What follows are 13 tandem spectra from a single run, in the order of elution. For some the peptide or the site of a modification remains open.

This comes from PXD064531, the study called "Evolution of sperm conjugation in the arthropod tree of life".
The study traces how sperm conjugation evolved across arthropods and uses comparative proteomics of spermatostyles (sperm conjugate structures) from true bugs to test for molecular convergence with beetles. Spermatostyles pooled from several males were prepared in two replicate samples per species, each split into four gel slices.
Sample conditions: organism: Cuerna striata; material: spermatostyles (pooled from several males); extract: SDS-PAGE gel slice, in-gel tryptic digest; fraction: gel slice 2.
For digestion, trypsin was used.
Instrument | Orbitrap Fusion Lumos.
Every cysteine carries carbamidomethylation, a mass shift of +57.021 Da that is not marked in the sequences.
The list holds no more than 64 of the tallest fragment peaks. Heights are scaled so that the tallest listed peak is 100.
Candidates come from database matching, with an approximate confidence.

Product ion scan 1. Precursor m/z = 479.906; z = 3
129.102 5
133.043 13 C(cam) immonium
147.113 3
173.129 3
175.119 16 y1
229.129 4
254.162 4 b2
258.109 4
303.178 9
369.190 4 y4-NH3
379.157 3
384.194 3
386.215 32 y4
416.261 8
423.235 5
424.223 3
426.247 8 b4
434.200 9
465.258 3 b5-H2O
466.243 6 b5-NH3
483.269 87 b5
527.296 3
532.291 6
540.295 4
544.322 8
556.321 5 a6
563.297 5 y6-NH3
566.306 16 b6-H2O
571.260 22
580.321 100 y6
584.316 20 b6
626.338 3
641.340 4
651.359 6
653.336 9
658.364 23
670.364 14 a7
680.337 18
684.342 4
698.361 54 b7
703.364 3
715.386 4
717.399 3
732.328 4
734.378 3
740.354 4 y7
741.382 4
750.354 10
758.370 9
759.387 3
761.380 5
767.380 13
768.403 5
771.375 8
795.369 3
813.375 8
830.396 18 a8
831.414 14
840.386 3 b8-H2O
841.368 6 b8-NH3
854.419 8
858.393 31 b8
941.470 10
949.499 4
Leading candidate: RPTAGTNCPPPGGR, confident, 99%
Mods: only the fixed ones | Bonds covered: 8 of 13 | Observed mass: 1436.696 Da | Residues the ladder does not order: R1-P2, T3-A4, P11-G13

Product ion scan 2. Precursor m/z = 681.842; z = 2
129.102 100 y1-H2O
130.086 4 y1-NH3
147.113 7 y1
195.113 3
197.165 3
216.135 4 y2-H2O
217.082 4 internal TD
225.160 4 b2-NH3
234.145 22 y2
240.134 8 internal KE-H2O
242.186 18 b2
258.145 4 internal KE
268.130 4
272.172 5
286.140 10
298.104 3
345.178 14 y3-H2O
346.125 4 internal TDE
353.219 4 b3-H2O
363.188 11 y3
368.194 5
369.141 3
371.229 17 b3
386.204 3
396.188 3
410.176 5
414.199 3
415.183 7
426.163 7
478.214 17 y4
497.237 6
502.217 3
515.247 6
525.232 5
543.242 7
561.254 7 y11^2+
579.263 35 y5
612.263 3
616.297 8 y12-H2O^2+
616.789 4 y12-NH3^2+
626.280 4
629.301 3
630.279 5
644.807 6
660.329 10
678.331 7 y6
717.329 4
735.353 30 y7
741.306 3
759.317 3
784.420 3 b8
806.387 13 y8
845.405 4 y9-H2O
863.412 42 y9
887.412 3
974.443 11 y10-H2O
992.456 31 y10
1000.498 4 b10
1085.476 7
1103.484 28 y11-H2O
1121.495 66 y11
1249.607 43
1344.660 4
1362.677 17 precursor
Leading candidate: LKEEGAGVTDESK, confident, 99%
Mods: none | Bonds covered: 11 of 12 | Observed mass: 1361.669 Da | Residues the ladder does not order: L1-K2

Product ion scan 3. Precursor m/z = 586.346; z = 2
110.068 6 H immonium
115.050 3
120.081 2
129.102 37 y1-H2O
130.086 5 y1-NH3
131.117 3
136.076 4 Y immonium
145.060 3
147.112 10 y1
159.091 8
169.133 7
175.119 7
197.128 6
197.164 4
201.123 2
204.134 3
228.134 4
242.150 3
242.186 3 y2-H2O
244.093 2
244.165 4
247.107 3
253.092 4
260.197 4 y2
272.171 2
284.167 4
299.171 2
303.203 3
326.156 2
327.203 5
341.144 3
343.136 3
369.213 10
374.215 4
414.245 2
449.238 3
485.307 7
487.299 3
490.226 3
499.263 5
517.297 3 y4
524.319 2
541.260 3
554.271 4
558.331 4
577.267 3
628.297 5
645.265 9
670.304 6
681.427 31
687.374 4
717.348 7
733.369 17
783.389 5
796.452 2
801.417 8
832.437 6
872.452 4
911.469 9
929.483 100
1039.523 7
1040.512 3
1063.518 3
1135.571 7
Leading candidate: KYILHEQLK, fairly confident, 90%
Mods: none | Bonds covered: 3 of 8 | Observed mass: 1170.677 Da | Residues the ladder does not order: K1-H5, E6-Q7
Likely also present: IQGANEAIAQR, 2+, precursor 585.81. Ions: y1 = 175.119; b2 = 242.150; b3 = 299.171; y3 = 374.215; y4 = 487.299; y6 = 687.374; y7 = 801.417; y9 = 929.483

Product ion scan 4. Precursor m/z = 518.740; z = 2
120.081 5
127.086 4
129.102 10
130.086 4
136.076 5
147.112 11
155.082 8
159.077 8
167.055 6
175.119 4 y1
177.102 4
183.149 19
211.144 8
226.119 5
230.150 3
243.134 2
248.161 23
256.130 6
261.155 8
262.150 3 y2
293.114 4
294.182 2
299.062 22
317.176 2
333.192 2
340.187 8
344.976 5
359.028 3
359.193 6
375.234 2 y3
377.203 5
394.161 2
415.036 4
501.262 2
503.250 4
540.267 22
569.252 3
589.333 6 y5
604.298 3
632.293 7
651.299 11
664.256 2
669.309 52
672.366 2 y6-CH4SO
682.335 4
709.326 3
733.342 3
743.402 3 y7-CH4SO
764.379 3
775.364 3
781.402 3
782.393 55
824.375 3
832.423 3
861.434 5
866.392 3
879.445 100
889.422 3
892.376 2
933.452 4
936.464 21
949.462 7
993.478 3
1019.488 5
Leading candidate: DNAM(ox)DVLSR, leaning, 65%; M(ox)RQAEEEK, doubtful, 10%
Observed mass: 1035.465 Da
Likely also present: TGPLEYETK, 2+, precursor 519.26. Ions: y1 = 147.112; b2 = 159.077; y2 = 248.161; b3 = 256.130; y3 = 377.203; y4 = 540.267; y5 = 669.309; y6 = 782.393; y7 = 879.445; y8 = 936.464

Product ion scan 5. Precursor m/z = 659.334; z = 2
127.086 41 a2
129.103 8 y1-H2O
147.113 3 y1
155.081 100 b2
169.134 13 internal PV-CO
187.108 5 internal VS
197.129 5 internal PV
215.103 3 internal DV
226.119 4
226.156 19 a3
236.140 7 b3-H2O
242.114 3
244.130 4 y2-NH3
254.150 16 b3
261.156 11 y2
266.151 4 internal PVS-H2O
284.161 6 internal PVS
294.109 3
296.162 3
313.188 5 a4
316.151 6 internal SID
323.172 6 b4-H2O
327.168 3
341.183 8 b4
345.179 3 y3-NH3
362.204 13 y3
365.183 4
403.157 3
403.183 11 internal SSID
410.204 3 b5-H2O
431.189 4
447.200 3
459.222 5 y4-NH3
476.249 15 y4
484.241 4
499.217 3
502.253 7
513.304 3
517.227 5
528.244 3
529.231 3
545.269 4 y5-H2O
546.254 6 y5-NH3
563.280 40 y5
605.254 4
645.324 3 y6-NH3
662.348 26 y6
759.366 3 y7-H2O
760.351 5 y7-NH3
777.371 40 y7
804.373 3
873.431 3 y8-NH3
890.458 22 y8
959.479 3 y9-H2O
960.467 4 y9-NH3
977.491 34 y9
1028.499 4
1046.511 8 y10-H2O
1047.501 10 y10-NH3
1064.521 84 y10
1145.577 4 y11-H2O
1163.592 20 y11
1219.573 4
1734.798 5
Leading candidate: GPVSSIDVSNTNK, confident, 99%
Mods: none | Bonds covered: 11 of 12 | Protein: Cilia- and flagella-associated protein 52 (g.14670, A0A1B6GZ07) | Observed mass: 1316.653 Da | Residues the ladder does not order: G1-P2

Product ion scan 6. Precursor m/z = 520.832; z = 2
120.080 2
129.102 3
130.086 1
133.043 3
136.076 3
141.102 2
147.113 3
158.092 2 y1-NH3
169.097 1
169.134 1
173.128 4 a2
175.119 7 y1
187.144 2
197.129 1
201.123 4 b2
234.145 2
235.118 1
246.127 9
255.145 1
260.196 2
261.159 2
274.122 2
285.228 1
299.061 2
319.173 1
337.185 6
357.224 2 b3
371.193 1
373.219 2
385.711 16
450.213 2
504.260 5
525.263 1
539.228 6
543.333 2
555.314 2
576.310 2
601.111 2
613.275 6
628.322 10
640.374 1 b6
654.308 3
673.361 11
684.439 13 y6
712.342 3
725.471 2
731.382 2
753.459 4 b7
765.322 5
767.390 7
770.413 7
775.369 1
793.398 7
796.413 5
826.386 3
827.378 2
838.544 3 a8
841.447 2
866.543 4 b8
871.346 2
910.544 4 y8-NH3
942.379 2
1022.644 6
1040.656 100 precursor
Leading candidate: ISRPVSILR, fairly confident, 90%
Mods: none | Bonds covered: 5 of 8 | Protein: Amine oxidase domain-containing protein (g.38411, A0A1B6G6I5) | Observed mass: 1039.649 Da | Residues the ladder does not order: I1-S2, P4-S6
Likely also present: SLAPPGSISGR, 2+, precursor 521.29. Ions: y3 = 319.173; y6 = 576.310; y7 = 673.361; y8 = 770.413; y9 = 841.447

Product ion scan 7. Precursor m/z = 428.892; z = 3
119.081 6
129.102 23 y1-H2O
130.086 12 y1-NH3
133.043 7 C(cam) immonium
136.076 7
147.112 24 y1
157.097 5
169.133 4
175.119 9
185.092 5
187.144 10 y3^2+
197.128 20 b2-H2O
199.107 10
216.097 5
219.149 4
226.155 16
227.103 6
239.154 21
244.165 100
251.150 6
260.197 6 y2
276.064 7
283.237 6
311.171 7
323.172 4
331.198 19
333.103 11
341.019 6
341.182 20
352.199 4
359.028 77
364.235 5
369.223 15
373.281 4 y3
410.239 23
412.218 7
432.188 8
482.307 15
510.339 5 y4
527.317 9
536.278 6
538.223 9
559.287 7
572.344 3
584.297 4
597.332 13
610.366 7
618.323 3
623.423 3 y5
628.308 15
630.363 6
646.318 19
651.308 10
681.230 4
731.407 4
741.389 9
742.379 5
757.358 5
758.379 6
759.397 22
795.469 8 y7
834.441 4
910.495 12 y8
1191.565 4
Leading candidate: LTCDGDLHLLK, fairly confident, 90%
Mods: only the fixed ones | Bonds covered: 7 of 10 | Observed mass: 1283.654 Da | Residues the ladder does not order: L1-C3, G5-D6

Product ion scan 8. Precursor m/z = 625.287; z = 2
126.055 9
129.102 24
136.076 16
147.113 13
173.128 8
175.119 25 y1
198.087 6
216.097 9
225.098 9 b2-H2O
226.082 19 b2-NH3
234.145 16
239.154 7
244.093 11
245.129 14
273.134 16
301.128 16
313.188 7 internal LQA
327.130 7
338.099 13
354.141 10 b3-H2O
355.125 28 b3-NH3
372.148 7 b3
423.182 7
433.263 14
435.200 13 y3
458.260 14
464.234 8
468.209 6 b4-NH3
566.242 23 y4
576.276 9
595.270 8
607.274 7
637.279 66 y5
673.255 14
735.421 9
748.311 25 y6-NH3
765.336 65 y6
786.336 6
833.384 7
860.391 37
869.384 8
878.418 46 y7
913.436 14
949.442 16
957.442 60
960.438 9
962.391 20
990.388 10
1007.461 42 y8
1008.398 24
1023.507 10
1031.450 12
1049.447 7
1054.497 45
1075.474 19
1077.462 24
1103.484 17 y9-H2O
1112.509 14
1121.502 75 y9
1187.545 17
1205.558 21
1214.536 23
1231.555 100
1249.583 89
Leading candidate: QNELQAMMER, confident, 99%
Mods: none | Bonds covered: 8 of 9 | Observed mass: 1248.559 Da | Residues the ladder does not order: M8-E9

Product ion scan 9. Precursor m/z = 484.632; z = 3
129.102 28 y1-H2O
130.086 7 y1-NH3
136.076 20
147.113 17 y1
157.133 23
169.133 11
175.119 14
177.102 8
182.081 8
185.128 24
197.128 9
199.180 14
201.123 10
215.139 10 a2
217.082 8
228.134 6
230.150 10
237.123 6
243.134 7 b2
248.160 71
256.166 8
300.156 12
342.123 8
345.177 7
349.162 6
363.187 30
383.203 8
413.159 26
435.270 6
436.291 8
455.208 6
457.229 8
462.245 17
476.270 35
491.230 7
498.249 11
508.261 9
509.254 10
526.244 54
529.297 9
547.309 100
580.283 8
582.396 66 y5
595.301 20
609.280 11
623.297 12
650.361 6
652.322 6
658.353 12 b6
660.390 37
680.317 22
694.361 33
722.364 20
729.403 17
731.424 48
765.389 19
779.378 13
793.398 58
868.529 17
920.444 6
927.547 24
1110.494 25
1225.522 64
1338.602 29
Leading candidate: LESTINLVPPLKK, fairly confident, 90%
Mods: none | Bonds covered: 4 of 12 | Protein: Serpin domain-containing protein (g.22557, A0A1B6GCU3) | Observed mass: 1450.874 Da | Residues the ladder does not order: L1-E2, S3-N6, L7-V8, P9-K12
Likely also present: IGM(ox)HAPVAIALDTK, 3+, precursor 484.93. Ions: y2 = 248.160; y3 = 363.187; b4 = 455.208; y4 = 476.270; b5 = 526.244; y5 = 547.309; b6 = 623.297; y6 = 660.390; b7 = 722.364; b8 = 793.398; y9 = 927.547

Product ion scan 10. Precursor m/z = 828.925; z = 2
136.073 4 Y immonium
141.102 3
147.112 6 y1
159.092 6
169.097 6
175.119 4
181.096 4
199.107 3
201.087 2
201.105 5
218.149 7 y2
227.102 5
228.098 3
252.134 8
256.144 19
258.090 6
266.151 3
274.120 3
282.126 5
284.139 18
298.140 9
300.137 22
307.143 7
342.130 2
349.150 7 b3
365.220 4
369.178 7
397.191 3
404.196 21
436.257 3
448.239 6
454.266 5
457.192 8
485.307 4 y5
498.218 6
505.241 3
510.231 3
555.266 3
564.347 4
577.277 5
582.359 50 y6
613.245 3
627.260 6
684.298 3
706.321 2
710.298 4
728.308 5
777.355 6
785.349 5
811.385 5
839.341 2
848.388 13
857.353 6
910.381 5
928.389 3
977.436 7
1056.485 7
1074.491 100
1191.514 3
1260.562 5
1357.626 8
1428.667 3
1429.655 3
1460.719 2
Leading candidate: YGQLCENPIPPGIAK, fairly confident, 90%
Mods: only the fixed ones | Bonds covered: 5 of 14 | Protein: PKD/REJ-like domain-containing protein (g.23473, A0A1B6F428) | Observed mass: 1655.835 Da | Residues the ladder does not order: Y1-Q3, L4-I9, P11-I13
Likely also present: MPAPWPEAAEETEAK, 2+, precursor 828.88. Ions: b3 = 300.137; b4 = 397.191; y4 = 448.239; y5 = 577.277; y6 = 706.321; y7 = 777.355; y9 = 977.436; y10 = 1074.491; y12 = 1357.626; y13 = 1428.667

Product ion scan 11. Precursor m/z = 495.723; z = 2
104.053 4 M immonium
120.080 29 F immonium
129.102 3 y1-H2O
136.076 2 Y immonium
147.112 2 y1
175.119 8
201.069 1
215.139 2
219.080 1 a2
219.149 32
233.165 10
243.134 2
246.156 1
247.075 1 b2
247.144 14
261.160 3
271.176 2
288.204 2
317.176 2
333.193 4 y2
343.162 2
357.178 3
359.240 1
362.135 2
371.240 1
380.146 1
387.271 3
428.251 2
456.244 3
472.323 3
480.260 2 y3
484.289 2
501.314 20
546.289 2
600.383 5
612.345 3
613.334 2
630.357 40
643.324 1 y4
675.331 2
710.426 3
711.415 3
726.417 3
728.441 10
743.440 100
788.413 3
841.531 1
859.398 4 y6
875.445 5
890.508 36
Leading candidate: MDTYFWK, fairly confident, 90%
Mods: none | Bonds covered: 6 of 6 | Protein: Uncharacterized protein (g.12131, A0A1B6GCY9) | Observed mass: 989.431 Da | Residues the ladder does not order: none

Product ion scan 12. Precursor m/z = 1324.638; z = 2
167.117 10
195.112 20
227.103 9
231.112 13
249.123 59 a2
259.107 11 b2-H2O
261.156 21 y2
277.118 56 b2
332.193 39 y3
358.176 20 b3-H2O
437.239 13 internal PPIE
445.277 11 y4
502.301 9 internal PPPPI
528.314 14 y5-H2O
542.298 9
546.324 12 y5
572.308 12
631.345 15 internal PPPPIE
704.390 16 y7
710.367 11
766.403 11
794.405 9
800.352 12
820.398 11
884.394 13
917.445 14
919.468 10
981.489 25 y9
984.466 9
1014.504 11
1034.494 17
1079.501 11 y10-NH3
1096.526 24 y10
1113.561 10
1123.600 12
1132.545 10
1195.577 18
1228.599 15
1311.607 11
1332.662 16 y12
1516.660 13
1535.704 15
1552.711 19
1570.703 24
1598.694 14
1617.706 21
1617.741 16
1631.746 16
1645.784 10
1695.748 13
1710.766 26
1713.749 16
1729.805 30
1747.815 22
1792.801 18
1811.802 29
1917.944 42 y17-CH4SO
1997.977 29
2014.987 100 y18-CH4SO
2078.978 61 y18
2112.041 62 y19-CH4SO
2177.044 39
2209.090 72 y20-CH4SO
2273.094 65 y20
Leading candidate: EFVPPPPIEYM(ox)HVDNYGTTIANK, confident, 99%
Mods: oxidation on M11 | Bonds covered: 11 of 22 | Protein: Cytosol aminopeptidase domain-containing protein (g.27273, A0A1B6GLC1) | Observed mass: 2647.261 Da | Residues the ladder does not order: E1-F2, P6-M11, H12-V13, N15-Y16, G17-T18, N22-K23

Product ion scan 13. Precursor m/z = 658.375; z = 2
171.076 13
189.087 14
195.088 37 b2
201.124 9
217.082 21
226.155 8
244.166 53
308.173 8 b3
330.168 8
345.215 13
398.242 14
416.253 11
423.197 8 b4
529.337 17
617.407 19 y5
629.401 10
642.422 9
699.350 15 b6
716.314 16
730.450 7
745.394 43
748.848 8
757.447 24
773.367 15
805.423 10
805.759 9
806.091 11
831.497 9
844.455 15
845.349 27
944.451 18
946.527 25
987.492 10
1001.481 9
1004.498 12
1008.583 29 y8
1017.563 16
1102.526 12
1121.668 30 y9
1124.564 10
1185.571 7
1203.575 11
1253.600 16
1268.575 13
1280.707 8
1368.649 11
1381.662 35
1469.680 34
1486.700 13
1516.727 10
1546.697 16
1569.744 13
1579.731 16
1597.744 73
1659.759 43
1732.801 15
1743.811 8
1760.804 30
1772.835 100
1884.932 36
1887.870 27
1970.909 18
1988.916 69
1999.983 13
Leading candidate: GHIDLYPFILK, fairly confident, 90%
Mods: none | Bonds covered: 4 of 10 | Protein: Thioredoxin domain-containing protein (g.24038, A0A1B6GKS1) | Observed mass: 1314.735 Da | Residues the ladder does not order: G1-H2, L5-Y6, P7-K11
Likely also present: TDLIDRDCLTHEQYLDLLATPK, 4+, precursor 658.33. Ions: b2 = 217.082; y2 = 244.166; b3 = 330.168; y3 = 345.215; y4 = 416.253; y5 = 529.337; y6 = 642.422; y7 = 757.447; b9 = 1102.526; b10 = 1203.575; b12 = 1469.680; b13 = 1597.744; b14 = 1760.804; b16 = 1988.916